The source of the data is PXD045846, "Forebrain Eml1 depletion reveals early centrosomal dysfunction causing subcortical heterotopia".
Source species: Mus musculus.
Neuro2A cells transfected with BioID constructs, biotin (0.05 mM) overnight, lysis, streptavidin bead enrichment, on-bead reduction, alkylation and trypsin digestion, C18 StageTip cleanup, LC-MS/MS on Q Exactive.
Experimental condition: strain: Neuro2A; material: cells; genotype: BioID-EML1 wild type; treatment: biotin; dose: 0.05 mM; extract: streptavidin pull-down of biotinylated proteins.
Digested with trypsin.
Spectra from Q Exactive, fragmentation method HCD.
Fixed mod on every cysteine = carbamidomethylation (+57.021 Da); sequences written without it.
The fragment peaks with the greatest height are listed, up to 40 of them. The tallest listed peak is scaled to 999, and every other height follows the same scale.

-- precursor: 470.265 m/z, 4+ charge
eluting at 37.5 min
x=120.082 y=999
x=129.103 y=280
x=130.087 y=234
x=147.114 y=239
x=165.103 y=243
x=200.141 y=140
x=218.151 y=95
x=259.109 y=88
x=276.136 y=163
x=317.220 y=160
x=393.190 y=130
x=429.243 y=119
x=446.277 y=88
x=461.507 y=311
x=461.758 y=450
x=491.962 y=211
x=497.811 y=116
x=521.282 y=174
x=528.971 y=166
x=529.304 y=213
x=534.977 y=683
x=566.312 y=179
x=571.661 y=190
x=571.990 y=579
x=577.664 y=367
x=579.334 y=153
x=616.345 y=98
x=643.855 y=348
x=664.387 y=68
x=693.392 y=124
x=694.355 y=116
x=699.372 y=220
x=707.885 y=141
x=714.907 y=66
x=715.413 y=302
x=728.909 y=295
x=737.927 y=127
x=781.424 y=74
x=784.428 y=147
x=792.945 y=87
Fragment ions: 147.11 = y_1 | 218.15 = y_2 | 317.22 = y_3 | 529.30 = y_5 | 497.81 = y_9²⁺ | 446.28 = y_12³⁺ | 491.96 = y_13³⁺ | 534.98 = y_14³⁺ | 577.66 = y_15³⁺ | 276.14 = b_2 | 393.19 = b_6²⁺ | 781.42 = b_13²⁺ | 521.28 = b_13³⁺ | 129.10 = y_1-H2O | 130.09 = y_1-NH3 | 200.14 = y_2-H2O | 259.11 = b_2-NH3 | 714.91 = b_12-H2O²⁺ | 120.08 = immonium F
Likeliest peptide: FQEHSRVPVIRPDVAK
Chance of being right: 99%
Bond coverage: 10 of 15
Species: Mus musculus
Observed mass: 1877.031 Da